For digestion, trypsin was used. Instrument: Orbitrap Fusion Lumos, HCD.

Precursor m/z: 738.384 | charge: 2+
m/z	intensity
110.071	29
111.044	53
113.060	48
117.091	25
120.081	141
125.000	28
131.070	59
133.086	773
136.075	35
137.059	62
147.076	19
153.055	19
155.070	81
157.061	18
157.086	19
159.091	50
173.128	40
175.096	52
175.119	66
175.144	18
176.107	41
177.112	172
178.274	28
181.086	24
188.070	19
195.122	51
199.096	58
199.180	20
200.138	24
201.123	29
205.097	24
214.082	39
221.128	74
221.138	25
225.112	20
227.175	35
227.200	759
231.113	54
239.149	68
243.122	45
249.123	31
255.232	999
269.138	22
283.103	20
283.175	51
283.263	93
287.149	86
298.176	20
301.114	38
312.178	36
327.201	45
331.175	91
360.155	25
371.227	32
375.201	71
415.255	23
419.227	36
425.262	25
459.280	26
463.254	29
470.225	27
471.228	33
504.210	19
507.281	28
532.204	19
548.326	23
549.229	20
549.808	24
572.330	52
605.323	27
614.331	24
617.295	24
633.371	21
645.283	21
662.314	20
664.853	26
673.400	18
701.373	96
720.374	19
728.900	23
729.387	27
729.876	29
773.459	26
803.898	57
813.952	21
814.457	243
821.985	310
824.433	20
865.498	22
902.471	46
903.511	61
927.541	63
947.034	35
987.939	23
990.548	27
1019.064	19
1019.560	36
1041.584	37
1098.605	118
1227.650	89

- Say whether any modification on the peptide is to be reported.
  None.

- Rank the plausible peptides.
    FTEGNILEFLHR (prob. 99%)

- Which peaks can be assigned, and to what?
  110.071: Imm-H; 120.081: Imm-F; 175.119: y(1); 221.128: a(2); 231.113: b(2)-H2O; 249.123: b(2); 283.103: internal EGN-H2O; 301.114: internal EGN; 312.178: y(2); 360.155: b(3)-H2O; 425.262: y(3); 532.204: b(5)-NH3; 549.229: b(5); 549.808: y(9)^2; 572.330: y(4); 605.323: y(10)-H2O^2; 614.331: y(10)^2; 645.283: b(6)-NH3; 662.314: b(6); 664.853: y(11)^2; 701.373: y(5); 729.387: precursor-H2O^2; 729.876: precursor-NH3^2; 814.457: y(6); 927.541: y(7); 1041.584: y(8); 1098.605: y(9); 1227.650: y(10)

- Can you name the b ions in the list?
  b2, b5 and b6.

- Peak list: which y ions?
  y1, y2, y3, y4, y5, y6, y7, y8, y9, y10 and y11.